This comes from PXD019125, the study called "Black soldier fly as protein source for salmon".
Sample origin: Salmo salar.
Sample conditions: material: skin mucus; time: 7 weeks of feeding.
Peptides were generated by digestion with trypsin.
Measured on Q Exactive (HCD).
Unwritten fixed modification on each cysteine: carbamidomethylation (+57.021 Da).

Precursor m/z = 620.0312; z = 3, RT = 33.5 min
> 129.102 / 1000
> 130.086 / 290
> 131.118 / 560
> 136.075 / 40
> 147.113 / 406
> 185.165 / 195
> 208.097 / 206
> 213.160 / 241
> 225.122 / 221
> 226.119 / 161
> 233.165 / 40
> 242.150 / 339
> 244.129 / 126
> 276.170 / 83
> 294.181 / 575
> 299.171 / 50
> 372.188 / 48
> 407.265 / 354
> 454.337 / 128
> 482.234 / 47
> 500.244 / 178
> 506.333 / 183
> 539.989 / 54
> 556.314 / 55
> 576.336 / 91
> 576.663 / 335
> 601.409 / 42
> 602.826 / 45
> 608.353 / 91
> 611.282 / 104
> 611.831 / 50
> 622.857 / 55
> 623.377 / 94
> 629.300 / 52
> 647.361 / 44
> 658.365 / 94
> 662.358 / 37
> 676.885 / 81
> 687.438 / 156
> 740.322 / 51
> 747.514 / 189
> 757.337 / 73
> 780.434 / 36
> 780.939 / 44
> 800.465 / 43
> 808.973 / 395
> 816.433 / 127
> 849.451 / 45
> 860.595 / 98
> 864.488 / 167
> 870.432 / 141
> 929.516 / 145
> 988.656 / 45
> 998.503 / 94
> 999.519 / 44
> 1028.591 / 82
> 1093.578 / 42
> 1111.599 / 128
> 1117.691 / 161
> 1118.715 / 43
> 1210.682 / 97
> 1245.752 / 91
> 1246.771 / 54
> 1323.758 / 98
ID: LQGADKQEQLKLVLFK
Match confidence: near certain, 99%
PTMs: none; Theoretical neutral mass: 1857.0724 Da; Cleavages seen: 11 of 15; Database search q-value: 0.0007; Neutral mass: 1857.072 Da; Residues whose order the peaks leave open: L1-Q2, A4-K6, K11-L12
Explained peaks: 147.113 = y1; 294.181 = y2; 407.265 = y3; 506.333 = y4; 747.514 = y6; 860.595 = y7; 988.656 = y8; 1117.691 = y9; 1245.752 = y10; 623.377 = y10^2; 808.973 = y14^2; 242.150 = b2; 299.171 = b3; 870.432 = b8; 676.885 = b12^2; 129.102 = y1-18; 130.086 = y1-17; 276.170 = y2-18; 800.465 = y14-17^2; 864.488 = y15-17^2; 225.122 = b2-17; 611.831 = b11-17^2; 185.165 = LV-28 internal; 213.160 = LV internal; 244.129 = DK internal; 372.188 = DKQ internal; 454.337 = LKLV internal